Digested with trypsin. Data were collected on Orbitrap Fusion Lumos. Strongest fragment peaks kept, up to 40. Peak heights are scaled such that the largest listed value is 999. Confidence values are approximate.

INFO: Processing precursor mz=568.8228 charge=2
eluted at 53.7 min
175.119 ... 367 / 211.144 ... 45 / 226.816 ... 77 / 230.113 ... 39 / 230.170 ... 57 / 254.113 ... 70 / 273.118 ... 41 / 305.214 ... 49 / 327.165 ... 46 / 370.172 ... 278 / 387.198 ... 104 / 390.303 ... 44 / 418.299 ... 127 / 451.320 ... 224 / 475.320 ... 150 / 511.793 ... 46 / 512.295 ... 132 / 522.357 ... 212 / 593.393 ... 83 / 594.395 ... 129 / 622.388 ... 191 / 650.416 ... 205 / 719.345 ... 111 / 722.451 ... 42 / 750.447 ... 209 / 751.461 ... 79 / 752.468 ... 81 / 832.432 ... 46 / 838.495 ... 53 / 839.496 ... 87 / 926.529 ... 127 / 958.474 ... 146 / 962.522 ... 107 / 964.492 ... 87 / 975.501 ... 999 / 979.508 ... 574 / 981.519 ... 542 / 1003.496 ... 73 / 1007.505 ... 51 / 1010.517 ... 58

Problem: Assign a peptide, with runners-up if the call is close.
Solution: {"(+304.21)-LGFQPDR": "strong, 95%"}

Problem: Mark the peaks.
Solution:
y1 175.119
y3 387.198
y6 719.345
b1 418.299
b2 475.320
b3 622.388
b4 750.447
b6 962.522
y2-NH3 273.118
y3-NH3 370.172
a1 390.303
a3 594.395
a4 722.451
whole tag 305.214

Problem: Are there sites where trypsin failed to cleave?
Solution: There are none.

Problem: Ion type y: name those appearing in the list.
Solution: y1, y3 and y6.

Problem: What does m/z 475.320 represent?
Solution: Peak at m/z 475.320, assigned b2: the first 2 residues (LG), charge 1+.